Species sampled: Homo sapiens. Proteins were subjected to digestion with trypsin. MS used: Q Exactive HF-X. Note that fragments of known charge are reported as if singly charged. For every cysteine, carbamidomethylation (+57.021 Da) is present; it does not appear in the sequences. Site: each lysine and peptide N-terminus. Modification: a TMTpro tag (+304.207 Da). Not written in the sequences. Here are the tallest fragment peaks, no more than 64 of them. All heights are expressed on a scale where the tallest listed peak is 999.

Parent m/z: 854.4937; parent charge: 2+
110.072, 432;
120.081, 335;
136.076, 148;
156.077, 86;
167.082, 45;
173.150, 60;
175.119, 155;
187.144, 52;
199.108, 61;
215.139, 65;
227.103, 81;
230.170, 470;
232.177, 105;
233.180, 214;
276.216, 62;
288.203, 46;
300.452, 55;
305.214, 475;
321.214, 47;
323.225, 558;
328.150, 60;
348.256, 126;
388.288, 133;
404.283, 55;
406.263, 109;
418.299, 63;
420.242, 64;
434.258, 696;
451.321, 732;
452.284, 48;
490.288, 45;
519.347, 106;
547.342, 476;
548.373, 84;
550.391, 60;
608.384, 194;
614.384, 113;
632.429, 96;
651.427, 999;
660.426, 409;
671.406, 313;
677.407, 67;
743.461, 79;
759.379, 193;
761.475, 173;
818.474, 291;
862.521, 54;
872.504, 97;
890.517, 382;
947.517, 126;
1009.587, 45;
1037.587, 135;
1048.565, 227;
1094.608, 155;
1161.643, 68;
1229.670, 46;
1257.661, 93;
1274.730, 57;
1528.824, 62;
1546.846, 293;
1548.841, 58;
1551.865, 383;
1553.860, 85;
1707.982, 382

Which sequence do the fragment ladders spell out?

In neutral form, the 2+ precursor at m/z 854.4937 has a mass of 1706.973 Da.

y series, read from the C-terminus, starting from water plus a proton (19.018):
y1 451.321: +432.303 = K(+304.21)
y2 614.384: +163.063 = Y
y3 671.406: +57.022 = G
y4 818.474: +147.068 = F
y5 947.517: +129.043 = E
y6 1048.565: +101.048 = T
y7 1161.643: +113.078 = L/I
y8 1274.730: +113.087 = L/I
Interval from the last y ion to the full peptide (MH+): 433.25 = E with the terminal +304.21

Stepping through the b ions from the N-terminus, beginning from a proton (1.007):
b1 434.258: +433.251 = E with the terminal +304.21
b2 547.342: +113.084 = L/I
b3 660.426: +113.084 = L/I
b4 761.475: +101.049 = T
b5 890.517: +129.042 = E
b6 1037.587: +147.070 = F
b7 1094.608: +57.021 = G
b8 1257.661: +163.053 = Y
From the end of the b ladder to the whole peptide (MH+, less water): 432.31 = K(+304.21)

The matching peptide is ELLTEFGYK; 1706.974 Da is its calculated mass. Note that the steps do not separate L from I.

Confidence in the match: 0.99
Assigned peaks: y1 451.321; y2 614.384; y3 671.406; y4 818.474; y5 947.517; y6 1048.565; y7 1161.643; y8 1274.730; b1 434.258; b2 547.342; b3 660.426; b4 761.475; b5 890.517; b6 1037.587; b7 1094.608; b8 1257.661; b4-H2O 743.461; b5-H2O 872.504; a1 406.263; a2 519.347; a3 632.429; a5 862.521; a6 1009.587; a8 1229.670; precursor 1707.982; int. LT-CO 187.144; int. LT 215.139; F immonium 120.081; Y immonium 136.076; cleaved tag 305.214